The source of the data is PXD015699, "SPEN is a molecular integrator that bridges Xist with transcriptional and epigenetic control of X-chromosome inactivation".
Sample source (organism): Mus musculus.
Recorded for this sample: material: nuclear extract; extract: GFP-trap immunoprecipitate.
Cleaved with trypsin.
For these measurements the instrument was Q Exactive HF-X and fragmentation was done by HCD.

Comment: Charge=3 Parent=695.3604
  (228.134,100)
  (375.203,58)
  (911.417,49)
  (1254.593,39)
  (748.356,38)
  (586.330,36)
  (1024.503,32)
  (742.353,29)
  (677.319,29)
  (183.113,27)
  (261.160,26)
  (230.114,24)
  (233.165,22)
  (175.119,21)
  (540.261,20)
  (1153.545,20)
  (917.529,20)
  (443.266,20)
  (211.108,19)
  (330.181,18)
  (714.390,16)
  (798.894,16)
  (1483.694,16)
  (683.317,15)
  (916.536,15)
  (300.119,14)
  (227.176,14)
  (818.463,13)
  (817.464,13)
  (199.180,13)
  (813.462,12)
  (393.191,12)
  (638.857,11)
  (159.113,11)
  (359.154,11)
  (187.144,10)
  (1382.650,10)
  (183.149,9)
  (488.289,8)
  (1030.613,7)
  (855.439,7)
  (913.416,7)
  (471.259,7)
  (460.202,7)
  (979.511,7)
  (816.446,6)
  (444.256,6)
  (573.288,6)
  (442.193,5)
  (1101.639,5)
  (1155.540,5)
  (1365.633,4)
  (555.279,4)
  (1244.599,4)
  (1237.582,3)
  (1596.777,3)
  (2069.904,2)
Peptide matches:
* LNFLITQTELYAHFMSR | very strong, 99%
Modified residues: none
Precursor error: +1.6 ppm
Matched intensity: 68%
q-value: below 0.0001
From protein: Chromatin-remodeling ATPase INO80 (Ino80, Q6ZPV2)
Position in protein: 387-403
Species: Mus musculus
Observed mass: 2083.059 Da
Order not shown by the fragments: L1-N2, M15-S16
Assignments:
175.12,y1
199.18,internal-LI-CO
211.11,b2-NH3
227.18,internal-LI
228.13,b2
230.11,internal-TQ
233.17,internal-FL-CO
261.16,internal-FL
359.15,internal-QTE
375.20,b3
393.19,y3
460.20,internal-TQTE
471.26,b4-NH3
488.29,b4
540.26,y4
677.32,y5
683.32,y11-NH3^2
742.35,y12^2
748.36,y6
798.89,y13^2
855.44,y14^2
911.42,y7
1024.50,y8
1153.55,y9
1254.59,y10
1365.63,y11-NH3
1382.65,y11
1483.69,y12
1596.78,y13